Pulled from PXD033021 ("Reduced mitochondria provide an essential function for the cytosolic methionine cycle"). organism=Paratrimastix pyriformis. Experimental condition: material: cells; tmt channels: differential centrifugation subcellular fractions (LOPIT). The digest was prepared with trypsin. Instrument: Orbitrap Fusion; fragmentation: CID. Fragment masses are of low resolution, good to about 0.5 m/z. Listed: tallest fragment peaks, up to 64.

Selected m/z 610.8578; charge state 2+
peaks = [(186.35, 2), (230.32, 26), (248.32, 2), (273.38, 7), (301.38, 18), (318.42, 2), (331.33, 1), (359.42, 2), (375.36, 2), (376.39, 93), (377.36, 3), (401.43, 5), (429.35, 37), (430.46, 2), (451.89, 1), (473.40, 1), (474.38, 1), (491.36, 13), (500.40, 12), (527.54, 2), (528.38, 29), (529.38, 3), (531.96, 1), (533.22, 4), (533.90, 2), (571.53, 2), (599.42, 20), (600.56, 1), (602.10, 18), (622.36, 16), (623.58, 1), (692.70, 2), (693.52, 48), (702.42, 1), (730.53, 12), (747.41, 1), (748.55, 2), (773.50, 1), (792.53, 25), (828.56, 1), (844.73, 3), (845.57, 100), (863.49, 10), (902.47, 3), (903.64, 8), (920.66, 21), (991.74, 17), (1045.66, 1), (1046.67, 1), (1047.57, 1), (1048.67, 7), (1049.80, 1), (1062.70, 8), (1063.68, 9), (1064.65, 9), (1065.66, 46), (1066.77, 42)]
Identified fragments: 376.39 y1 | 491.36 y2 | 622.36 y3 | 693.52 y4 | 792.53 y5 | 920.66 y6 | 301.38 b1 | 429.35 b2 | 528.38 b3 | 599.42 b4 | 730.53 b5 | 845.57 b6 | 359.42 y1-NH3 | 902.47 y6-H2O | 903.64 y6-NH3 | 273.38 a1 | 401.43 a2 | 500.40 a3 | 602.10 precursor-H2O²⁺ | 377.36 y1 M+1 | 430.46 b2 M+1 | 529.38 b3 M+1 | 600.56 b4 M+1
Top candidate: [TMT6plex]-AQVAMDK[TMT6plex]
Assignment confidence: 99%
Formula: C47[13C]8H95N11[15N]2O15S | Monoisotopic mass: 1219.7000 Da | Mass error: +0.8 ppm | Share of listed intensity explained: 70% | Protein: Glycine-rich RNA binding protein (PAPYR_9071, A0ABQ8U990) | Protein's organism: Paratrimastix pyriformis | Order taken from the database: none